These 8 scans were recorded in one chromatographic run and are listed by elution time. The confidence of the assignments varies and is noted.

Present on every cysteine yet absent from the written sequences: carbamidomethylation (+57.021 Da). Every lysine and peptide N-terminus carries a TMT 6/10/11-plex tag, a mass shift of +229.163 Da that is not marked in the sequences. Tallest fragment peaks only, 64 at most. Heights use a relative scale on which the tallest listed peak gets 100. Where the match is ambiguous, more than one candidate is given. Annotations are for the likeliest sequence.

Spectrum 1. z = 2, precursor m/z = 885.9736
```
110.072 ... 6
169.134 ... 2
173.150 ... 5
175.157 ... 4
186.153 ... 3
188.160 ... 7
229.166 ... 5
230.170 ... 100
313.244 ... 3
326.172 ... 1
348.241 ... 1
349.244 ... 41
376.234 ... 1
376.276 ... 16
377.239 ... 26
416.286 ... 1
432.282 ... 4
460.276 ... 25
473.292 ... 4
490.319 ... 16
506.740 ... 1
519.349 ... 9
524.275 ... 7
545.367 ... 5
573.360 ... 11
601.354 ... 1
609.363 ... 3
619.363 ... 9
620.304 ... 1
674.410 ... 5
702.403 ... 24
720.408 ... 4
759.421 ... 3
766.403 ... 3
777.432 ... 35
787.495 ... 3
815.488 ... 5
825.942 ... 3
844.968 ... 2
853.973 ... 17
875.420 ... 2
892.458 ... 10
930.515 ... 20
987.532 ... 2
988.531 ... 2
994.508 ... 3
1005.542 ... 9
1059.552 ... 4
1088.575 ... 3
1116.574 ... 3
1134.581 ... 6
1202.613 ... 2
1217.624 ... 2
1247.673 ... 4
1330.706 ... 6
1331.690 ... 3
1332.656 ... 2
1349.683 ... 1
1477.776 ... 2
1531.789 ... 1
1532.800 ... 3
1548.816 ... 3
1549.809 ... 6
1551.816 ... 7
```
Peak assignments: y1 +K = 376.276, y2 +N = 490.319, y3 +E = 619.363, y4 +T = 720.408, y5 +G = 777.432, y6 +D = 892.458, y7 +L = 1005.542, y8 +E = 1134.581, y9 +I = 1247.673, b1 +F = 377.239, b2 +M(ox) = 524.275, b4 +IE = 766.403, b6 +LD = 994.508, y2-NH3 = 473.292, y3-H2O = 601.354, y4-H2O = 702.403, y5-H2O = 759.421, y7-H2O = 987.532, y8-H2O = 1116.574, y10-CH4SO = 1330.706, b2-CH4SO = 460.276, b3-CH4SO = 573.360, b5-CH4SO = 815.488, b6-CH4SO = 930.515, b9-CH4SO = 1217.624, a1 = 349.244, a3 = 609.363, prec-CH4SO²⁺ = 853.973, intact tag = 230.170, y7-H2O M+1 = 988.531
Match: FM(ox)IELDGTENK
Confidence in the match: 0.99
Not ruled out: none

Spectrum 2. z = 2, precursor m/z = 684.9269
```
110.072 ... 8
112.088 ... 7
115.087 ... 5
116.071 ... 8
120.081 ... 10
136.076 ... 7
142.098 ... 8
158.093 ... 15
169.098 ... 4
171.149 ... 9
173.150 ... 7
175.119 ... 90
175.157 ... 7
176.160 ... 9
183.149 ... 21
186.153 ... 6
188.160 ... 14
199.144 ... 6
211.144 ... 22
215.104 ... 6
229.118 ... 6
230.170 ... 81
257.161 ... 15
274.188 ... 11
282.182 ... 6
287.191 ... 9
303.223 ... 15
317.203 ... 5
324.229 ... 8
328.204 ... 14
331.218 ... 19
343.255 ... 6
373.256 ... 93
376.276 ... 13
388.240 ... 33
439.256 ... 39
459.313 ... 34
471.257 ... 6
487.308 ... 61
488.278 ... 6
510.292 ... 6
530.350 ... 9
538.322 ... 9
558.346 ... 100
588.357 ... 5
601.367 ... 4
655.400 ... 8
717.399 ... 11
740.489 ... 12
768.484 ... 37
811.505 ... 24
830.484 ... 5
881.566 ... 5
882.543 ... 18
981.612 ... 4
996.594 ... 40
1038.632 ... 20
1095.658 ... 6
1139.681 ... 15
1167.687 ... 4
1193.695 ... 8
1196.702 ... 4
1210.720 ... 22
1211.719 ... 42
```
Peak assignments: y1 +R = 175.119, y2 +V = 274.188, y3 +V = 373.256, y4 +D = 488.278, y5 +I = 601.367, y7 +PI = 811.505, y8 +A = 882.543, y9 +V = 981.612, y10 +G = 1038.632, b1 +T = 331.218, b2 +G = 388.240, b3 +V = 487.308, b4 +A = 558.346, b5 +P = 655.400, b6 +I = 768.484, b7 +I = 881.566, b8 +D = 996.594, b9 +V = 1095.658, y1-NH3 = 158.093, y2-NH3 = 257.161, y4-NH3 = 471.257, a1 = 303.223, a3 = 459.313, a4 = 530.350, a6 = 740.489, internal AP = 169.098, internal VV-CO = 171.149, internal PI-CO = 183.149, internal VV = 199.144, internal PI = 211.144, internal DV = 215.104, internal ID = 229.118, internal API = 282.182, internal PII = 324.229, internal PIID = 439.256, internal PIIDV = 538.322, immonium R-NH3 = 112.088, intact tag = 230.170
Match: TGVAPIIDVVR
Confidence in the match: 0.99
Not ruled out: none

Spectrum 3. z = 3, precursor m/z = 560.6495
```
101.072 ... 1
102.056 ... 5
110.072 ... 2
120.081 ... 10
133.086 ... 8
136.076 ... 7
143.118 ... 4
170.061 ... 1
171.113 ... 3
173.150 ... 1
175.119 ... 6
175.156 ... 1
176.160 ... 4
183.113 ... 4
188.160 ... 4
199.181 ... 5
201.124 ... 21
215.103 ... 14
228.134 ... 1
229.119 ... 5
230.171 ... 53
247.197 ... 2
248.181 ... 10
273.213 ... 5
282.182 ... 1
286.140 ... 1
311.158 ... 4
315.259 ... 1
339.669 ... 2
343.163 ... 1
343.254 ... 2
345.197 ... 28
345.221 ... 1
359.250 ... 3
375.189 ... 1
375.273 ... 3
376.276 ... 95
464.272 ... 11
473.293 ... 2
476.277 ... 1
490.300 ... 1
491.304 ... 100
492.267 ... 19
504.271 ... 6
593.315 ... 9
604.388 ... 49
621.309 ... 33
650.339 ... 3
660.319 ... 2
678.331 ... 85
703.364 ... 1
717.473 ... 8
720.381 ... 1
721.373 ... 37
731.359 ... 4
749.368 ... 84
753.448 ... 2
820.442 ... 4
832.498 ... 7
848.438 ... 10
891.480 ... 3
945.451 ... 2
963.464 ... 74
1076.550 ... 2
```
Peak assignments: y1 +K = 376.276, y2 +D = 491.304, y3 +L = 604.388, y4 +L = 717.473, y5 +D = 832.498, b1 +D = 345.197, b2 +F = 492.267, b3 +E = 621.309, b4 +G = 678.331, b5 +A = 749.368, b6 +V = 848.438, b7 +D = 963.464, b8 +L = 1076.550, y1-NH3 = 359.250, y2-H2O = 473.293, b4-H2O = 660.319, b5-H2O = 731.359, b7-H2O = 945.451, a2 = 464.272, a3 = 593.315, a4 = 650.339, a5 = 721.373, a6 = 820.442, internal AV-CO = 143.118, internal AV = 171.113, internal DL-CO = 201.124, internal VD = 215.103, internal GAV = 228.134, internal DL = 229.119, internal AVD = 286.140, internal GAVD = 343.163, immonium E = 102.056, immonium F = 120.081, intact tag = 230.171
Match: DFEGAVDLLDK
Confidence in the match: 0.99
Not ruled out: none

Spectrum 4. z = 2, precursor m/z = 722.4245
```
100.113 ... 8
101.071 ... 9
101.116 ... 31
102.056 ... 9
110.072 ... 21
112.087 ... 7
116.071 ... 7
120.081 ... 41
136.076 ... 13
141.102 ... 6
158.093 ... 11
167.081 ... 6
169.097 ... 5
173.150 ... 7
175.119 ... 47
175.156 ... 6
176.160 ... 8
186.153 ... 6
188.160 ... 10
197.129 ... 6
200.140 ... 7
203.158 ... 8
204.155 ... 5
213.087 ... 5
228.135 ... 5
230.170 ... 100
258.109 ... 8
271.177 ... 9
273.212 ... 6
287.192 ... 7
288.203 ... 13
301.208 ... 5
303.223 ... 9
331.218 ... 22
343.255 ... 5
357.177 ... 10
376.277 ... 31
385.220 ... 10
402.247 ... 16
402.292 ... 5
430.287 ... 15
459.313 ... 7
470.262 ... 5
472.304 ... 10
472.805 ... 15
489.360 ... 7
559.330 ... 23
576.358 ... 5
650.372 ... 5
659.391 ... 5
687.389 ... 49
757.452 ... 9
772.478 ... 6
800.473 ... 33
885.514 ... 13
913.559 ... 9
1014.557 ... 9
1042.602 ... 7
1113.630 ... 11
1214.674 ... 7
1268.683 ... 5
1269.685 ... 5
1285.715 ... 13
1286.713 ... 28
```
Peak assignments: y1 +R = 175.119, y2 +I = 288.203, y6 = 757.452, y7 +Q = 885.514, b3 +ELS = 559.330, b4 +Q = 687.389, b5 +L = 800.473, b6 +L = 913.559, y1-NH3 = 158.093, y2-NH3 = 271.177, a1 = 331.218, a4 = 659.391, a5 = 772.478, internal LNE = 357.177, internal LLNE = 470.262, immonium Q = 101.071, immonium E = 102.056, immonium R-NH3 = 112.087, intact tag = 230.170
Match: ELSQLLNEIR
Confidence in the match: 0.70
Not ruled out: ELSQLLENIR (confidence 0.25)
The peaks leave doubt about the order of one residue pair.

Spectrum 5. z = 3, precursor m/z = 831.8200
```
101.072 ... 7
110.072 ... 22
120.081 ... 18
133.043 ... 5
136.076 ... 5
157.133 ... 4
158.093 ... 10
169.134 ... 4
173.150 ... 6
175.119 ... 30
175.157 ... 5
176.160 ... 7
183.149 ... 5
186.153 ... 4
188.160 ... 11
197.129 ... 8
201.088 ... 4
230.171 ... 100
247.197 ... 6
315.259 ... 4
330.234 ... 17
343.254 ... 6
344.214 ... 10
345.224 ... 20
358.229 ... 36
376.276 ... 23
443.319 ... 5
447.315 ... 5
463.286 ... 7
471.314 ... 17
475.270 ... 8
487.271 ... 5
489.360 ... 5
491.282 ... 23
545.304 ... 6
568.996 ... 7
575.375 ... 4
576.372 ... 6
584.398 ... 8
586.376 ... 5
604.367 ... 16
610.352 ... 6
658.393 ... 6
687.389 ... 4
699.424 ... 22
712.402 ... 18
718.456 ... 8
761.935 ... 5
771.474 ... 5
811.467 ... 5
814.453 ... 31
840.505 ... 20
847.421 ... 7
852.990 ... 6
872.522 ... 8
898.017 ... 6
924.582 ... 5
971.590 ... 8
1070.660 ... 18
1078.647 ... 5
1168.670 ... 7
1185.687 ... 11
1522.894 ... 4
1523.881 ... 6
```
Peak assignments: y1 +R = 175.119, y3 +GL = 345.224, y5 +AE = 545.304, y6 +L = 658.393, y7 +L = 771.474, y8 +T = 872.522, y9 +V = 971.590, y10 +V = 1070.660, y11 +D = 1185.687, y13²⁺ +HK = 840.505, y14²⁺ +D = 898.017, b1 +Q = 358.229, b2 +L = 471.314, b3 +L = 584.398, b4 +D = 699.424, b5 +D = 814.453, b8²⁺ +HKD = 712.402, b9²⁺ +V = 761.935, b10²⁺ +V = 811.467, y1-NH3 = 158.093, y11-NH3 = 1168.670, b11-H2O²⁺ = 852.990, a1 = 330.234, a2 = 443.319, internal AE = 201.088, internal DHK = 610.352, immonium Q = 101.072, immonium H = 110.072, intact tag = 230.171
Match: QLLDDHKDVVTLLAEGLR
Confidence in the match: 0.99
Not ruled out: none

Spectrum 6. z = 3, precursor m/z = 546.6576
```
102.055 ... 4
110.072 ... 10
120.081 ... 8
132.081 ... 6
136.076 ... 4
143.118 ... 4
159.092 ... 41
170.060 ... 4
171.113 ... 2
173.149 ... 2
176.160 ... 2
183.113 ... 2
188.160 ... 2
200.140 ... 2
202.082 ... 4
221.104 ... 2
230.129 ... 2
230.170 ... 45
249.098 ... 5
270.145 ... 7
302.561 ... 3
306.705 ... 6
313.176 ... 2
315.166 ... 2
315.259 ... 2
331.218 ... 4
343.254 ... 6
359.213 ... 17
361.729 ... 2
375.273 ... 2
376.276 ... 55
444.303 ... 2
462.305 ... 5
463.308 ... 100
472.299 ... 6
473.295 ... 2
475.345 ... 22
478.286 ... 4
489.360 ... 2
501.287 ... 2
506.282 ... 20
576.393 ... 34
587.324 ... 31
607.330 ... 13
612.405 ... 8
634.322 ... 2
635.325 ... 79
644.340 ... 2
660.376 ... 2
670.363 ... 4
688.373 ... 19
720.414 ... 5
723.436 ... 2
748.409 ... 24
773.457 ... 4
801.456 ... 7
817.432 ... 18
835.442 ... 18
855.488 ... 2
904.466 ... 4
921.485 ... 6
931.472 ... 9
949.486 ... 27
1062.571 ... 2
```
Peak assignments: y1 +K = 376.276, y2 +S = 463.308, y3 +I = 576.393, b1 +E = 359.213, b2 +F = 506.282, b3 +E = 635.325, b4 +I = 748.409, b5 +S = 835.442, b6 +N = 949.486, b7 +L = 1062.571, b5-H2O = 817.432, b6-H2O = 931.472, a1 = 331.218, a2 = 478.286, a3 = 607.330, a4 = 720.414, a6 = 921.485, internal SN = 202.082, internal ISN = 315.166, immonium E = 102.055, immonium F = 120.081, intact tag = 230.170
Match: EFEISNLISK
Confidence in the match: 0.99
Not ruled out: none
Probably co-isolated: LEDTLWAGLTDQHVK, 4+, precursor 546.81. Ions: b2 = 472.299, y2 = 475.345, b3 = 587.324, y3 = 612.405, b4 = 688.373, b5 = 801.456, y5 = 855.488

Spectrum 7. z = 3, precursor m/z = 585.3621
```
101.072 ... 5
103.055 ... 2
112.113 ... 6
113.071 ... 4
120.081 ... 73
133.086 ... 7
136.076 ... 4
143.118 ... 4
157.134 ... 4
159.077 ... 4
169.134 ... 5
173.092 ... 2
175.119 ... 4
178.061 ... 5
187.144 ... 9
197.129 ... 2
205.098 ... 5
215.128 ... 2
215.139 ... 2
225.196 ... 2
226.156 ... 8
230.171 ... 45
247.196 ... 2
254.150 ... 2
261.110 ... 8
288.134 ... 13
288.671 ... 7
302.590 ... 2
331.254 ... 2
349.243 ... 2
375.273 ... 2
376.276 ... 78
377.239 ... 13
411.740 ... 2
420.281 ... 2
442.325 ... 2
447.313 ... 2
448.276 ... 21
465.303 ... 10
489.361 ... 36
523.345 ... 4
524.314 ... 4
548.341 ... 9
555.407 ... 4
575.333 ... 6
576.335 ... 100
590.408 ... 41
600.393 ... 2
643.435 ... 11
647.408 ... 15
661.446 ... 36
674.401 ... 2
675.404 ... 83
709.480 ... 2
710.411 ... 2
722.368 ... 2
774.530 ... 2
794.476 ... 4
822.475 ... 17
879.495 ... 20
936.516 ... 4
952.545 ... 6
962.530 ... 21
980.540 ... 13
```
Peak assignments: y1 +K = 376.276, y2 +L = 489.361, y3 +T = 590.408, y4 +A = 661.446, y5 +L = 774.530, b1 +F = 377.239, b2 +A = 448.276, b3 +Q = 576.335, b4 +V = 675.404, b5 +F = 822.475, b6 +G = 879.495, b7 +T = 980.540, y4-H2O = 643.435, b7-H2O = 962.530, a1 = 349.243, a2 = 420.281, a3 = 548.341, a4 = 647.408, a5 = 794.476, a7 = 952.545, internal GT = 159.077, internal AT = 173.092, internal TL-CO = 187.144, internal TL-H2O = 197.129, internal FG = 205.098, internal TL = 215.139, immonium Q = 101.072, immonium F = 120.081, intact tag = 230.171
Match: FAQVFGTLATLK
Confidence in the match: 0.99
Not ruled out: none

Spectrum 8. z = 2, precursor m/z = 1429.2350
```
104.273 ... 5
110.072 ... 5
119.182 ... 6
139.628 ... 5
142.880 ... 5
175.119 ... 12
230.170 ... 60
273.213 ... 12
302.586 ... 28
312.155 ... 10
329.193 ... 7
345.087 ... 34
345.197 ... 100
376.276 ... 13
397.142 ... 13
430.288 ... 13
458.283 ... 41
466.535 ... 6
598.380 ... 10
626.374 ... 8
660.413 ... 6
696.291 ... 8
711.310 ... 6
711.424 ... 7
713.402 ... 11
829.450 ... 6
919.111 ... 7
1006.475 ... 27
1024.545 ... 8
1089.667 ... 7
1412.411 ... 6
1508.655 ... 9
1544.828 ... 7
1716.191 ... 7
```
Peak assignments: y1 +R = 175.119, y8 = 1006.475, y12 = 1508.655, b1 +D = 345.197, b2 +L = 458.283, b4 +PA = 626.374, b5 +S = 713.402, b8 +PVD = 1024.545, a2 = 430.288, internal PVD = 312.155, intact tag = 230.170
Match: DLPASPVDLVINCLDCPENAFLR
Confidence in the match: 0.90
Not ruled out: none

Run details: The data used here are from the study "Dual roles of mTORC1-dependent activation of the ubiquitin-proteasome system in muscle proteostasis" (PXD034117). Sample species: Mus musculus. Recorded for this sample: material: skeletal muscle. The digestion used trypsin. MS used: Q Exactive HF.